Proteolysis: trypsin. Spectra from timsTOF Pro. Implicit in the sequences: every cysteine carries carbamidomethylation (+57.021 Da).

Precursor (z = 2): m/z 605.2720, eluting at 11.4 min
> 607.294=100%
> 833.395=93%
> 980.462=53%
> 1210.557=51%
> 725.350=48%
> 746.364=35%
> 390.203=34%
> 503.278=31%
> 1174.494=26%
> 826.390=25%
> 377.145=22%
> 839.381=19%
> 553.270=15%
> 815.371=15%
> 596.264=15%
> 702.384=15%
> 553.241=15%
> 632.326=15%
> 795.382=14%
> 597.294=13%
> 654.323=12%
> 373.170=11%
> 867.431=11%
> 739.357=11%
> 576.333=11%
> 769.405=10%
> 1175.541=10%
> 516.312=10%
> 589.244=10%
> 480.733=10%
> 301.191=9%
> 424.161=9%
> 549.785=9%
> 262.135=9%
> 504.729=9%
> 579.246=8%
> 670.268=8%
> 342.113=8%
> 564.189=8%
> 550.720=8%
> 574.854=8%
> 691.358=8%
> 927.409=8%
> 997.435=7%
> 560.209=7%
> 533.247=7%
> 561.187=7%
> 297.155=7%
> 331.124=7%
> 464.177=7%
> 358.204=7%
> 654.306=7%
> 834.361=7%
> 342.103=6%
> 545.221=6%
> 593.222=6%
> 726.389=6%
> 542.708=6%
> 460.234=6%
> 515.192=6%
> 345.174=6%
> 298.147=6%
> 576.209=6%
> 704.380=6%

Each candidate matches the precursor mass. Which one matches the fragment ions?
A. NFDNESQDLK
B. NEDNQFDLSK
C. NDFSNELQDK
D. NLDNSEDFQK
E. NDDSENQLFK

Choice C (NDFSNELQDK). Tally of matched b and y ions: 3 for A, 0 for B, 9 for C, 0 for D and 2 for E.

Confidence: 0.99
Peaks accounted for:
y2	262.135
y3	390.203
y4	503.278
y5	632.326
y6	746.364
y7	833.395
y8	980.462
b3	377.145
b4	464.177
y3-NH3	373.170
b5-H2O	560.209
b5-NH3	561.187
precursor-H2O++	596.264
int SNE	331.124